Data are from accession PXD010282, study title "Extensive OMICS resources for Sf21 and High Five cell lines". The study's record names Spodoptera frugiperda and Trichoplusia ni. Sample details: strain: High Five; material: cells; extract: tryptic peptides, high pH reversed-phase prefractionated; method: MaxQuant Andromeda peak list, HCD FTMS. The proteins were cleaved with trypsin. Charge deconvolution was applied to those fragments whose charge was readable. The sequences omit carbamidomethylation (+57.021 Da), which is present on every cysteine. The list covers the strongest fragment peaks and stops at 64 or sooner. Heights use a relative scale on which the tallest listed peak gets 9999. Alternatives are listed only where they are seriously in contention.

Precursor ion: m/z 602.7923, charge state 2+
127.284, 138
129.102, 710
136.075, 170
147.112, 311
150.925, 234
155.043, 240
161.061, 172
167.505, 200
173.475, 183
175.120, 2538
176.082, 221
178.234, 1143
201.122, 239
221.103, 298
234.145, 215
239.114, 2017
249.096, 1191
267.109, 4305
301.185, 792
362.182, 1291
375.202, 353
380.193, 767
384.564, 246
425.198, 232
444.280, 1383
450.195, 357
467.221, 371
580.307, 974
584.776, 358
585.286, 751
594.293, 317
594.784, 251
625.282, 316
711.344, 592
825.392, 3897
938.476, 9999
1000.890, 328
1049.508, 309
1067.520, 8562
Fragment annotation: 136.075 [Imm-Y]; 175.120 [y1]; 239.114 [a2]; 249.096 [b2-H2O]; 267.109 [b2]; 362.182 [b3-H2O]; 380.193 [b3]; 450.195 [y3-NH3]; 467.221 [y3]; 580.307 [y4]; 625.282 [b5]; 711.344 [y5]; 825.392 [y6]; 938.476 [y7]; 1049.508 [y8-H2O]; 1067.520 [y8]
Match: HEINMIYER 99%
PTMs: none | Calculated monoisotopic mass: 1203.5706 Da | Error: -0.5 ppm | Share of listed intensity explained: 80% | Bonds covered: 7 of 8 | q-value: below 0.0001 | Order taken from the database: Y7-E8